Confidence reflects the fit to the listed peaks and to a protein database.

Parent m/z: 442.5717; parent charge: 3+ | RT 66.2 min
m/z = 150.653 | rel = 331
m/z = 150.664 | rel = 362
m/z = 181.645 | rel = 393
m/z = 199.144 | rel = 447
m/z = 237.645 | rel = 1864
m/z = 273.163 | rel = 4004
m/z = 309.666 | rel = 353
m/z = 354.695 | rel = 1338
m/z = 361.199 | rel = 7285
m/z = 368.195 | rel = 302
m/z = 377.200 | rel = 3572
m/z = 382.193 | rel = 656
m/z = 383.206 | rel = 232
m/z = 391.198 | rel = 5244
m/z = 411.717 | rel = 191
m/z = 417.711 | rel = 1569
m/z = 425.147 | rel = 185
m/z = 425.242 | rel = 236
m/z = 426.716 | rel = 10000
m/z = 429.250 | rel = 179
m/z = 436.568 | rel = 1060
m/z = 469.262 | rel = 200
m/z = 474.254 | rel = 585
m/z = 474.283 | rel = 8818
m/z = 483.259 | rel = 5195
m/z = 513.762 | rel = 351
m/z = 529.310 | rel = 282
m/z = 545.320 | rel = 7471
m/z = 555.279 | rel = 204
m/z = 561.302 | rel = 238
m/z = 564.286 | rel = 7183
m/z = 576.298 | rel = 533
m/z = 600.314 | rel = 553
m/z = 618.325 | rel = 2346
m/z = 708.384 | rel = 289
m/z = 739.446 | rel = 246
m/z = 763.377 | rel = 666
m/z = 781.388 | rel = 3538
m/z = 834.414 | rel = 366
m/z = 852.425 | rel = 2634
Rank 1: VVTFGGGYALWR
Confidence: firm
Not ruled out: nothing close
Calculated monoisotopic mass: 1324.6928 Da | Mass error: +0.3 ppm | Share of listed intensity explained: 63% | Cleavages seen: 8 of 11 | Precursor neutral mass: 1324.693 Da | Order not shown by the fragments: F4-G5, W11-R12
Explained peaks: 199.144: b2 | 237.645: y3²⁺ | 273.163: y4²⁺ | 354.695: y5²⁺ | 361.199: y2 | 383.206: y6²⁺ | 411.717: y7²⁺ | 429.250: b4-H2O | 436.568: prec-H2O³⁺ | 474.283: y3 | 513.762: y9²⁺ | 545.320: y4 | 555.279: y10-H2O²⁺ | 561.302: b6 | 564.286: y10²⁺ | 600.314: b7-H2O | 618.325: b7 | 708.384: y5 | 763.377: b8-H2O | 781.388: b8 | 834.414: b9-H2O | 852.425: b9

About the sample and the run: Origin (species): Salmonella enterica subsp. enterica serovar Typhimurium str. LT2. Sample conditions: strain: LT2; treatment: DSSO cross-linker. Proteolytic enzyme: trypsin. The mass spectrometer used was Orbitrap Fusion Lumos, with CID as the fragmentation method.